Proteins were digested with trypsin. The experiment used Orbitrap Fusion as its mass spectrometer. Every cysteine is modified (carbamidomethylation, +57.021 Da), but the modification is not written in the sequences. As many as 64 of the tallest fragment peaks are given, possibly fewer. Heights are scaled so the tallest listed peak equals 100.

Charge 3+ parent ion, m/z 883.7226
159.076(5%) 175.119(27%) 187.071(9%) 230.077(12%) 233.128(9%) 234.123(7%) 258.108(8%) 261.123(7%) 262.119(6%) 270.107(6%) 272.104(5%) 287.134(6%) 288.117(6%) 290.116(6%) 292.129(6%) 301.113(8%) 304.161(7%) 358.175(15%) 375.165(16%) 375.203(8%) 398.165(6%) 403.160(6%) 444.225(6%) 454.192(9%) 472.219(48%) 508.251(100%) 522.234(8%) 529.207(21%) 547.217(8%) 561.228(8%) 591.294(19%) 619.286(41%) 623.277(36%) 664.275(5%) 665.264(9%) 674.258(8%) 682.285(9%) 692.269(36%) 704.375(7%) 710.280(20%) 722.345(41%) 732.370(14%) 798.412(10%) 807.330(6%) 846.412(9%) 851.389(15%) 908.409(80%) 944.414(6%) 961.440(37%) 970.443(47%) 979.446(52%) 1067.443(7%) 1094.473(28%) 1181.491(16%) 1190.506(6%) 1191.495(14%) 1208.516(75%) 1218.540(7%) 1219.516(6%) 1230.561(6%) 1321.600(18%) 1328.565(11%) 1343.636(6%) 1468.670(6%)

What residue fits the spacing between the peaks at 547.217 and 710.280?
The two peaks differ by 163.063; this matches tyrosine (Y), residue mass 163.063.

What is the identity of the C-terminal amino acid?
R (arginine).

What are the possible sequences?
MGTEGAYPPYNFINDAGEVDGFER
Estimated confidence: firm, 99%
Other possibilities: none in contention

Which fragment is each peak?
m/z 159.08: internal GT
m/z 175.12: y1
m/z 187.07: internal EG
m/z 230.08: internal ND
m/z 233.13: internal YP-CO
m/z 258.11: internal EGA
m/z 261.12: internal YP
m/z 262.12: a3
m/z 270.11: internal GTE-H2O
m/z 272.10: b3-H2O
m/z 287.13: y2-NH3
m/z 288.12: internal GTE
m/z 290.12: b3
m/z 292.13: internal GAY
m/z 301.11: internal NDA
m/z 304.16: y2
m/z 358.18: internal YPP
m/z 375.17: internal PYN
m/z 375.20: internal NFI
m/z 472.22: internal PPYN
m/z 508.25: y4
m/z 522.23: internal PYNF
m/z 529.21: b6-H2O
m/z 547.22: b6
m/z 619.29: internal PPYNF
m/z 623.28: y5
m/z 682.29: a7
m/z 692.27: b7-H2O
m/z 710.28: b7
m/z 722.35: y6
m/z 732.37: internal PPYNFI
m/z 807.33: b8
m/z 851.39: y7
m/z 908.41: y8
m/z 961.44: y9-H2O
m/z 970.44: y17^2+
m/z 979.45: y9
m/z 1067.44: b10
m/z 1094.47: y10
m/z 1181.49: b11
m/z 1190.51: y11-H2O
m/z 1191.50: y11-NH3
m/z 1208.52: y11
m/z 1321.60: y12
m/z 1328.57: b12
m/z 1468.67: y13

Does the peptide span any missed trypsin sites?
The peptide contains none.

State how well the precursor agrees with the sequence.
The m/z calculates to 883.7236, so the error is -1.1 ppm.